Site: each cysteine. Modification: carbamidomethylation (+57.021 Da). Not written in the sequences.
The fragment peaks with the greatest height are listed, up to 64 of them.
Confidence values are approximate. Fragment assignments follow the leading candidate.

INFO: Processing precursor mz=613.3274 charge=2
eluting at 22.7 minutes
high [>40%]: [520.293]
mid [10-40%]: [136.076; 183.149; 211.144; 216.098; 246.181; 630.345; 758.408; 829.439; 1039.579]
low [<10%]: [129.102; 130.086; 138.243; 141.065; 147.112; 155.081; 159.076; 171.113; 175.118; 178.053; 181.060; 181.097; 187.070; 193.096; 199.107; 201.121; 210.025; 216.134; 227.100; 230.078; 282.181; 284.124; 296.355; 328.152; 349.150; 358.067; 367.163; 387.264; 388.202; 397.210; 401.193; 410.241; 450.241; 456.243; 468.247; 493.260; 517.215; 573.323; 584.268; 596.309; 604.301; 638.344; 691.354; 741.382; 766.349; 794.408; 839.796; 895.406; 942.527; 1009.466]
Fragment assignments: 129.102 (y1-H2O); 130.086 (y1-NH3); 147.112 (y1); 155.081 (GP internal); 159.076 (a2); 171.113 (PT-CO internal); 181.097 (PT-H2O internal); 183.149 (PL-CO internal); 187.070 (b2); 199.107 (PT internal); 211.144 (PL internal); 246.181 (y2); 282.181 (PLA internal); 284.124 (b3); 328.152 (PTE internal); 397.210 (b4); 410.241 (PLAQ internal); 450.241 (b5-H2O); 468.247 (b5); 520.293 (y10++); 573.323 (y5); 596.309 (b6); 630.345 (y6); 741.382 (y7-NH3); 758.408 (y7); 829.439 (y8); 942.527 (y9); 1039.579 (y10)
Shortlist:
1) GEPLAQGPTEVK (0.99)
Modified residues: none
Calculated monoisotopic mass: 1224.6350 Da
Precursor error: +4.3 ppm
Share of listed intensity explained: 75%
Bonds covered: 8 of 11
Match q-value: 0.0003
Protein: Gelation factor (abpC, P13466)
Organism: Dictyostelium discoideum
Measured neutral mass: 1224.640 Da
Order not shown by the fragments: G1-E2, P8-E10

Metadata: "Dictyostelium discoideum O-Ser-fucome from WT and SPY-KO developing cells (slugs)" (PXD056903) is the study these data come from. The sample analysed here came from Dictyostelium discoideum. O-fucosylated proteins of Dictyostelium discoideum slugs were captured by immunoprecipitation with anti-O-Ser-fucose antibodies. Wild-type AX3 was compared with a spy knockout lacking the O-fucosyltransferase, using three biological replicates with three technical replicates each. The protease here was trypsin. The measurements used Q Exactive Plus as the mass spectrometer and HCD for fragmentation.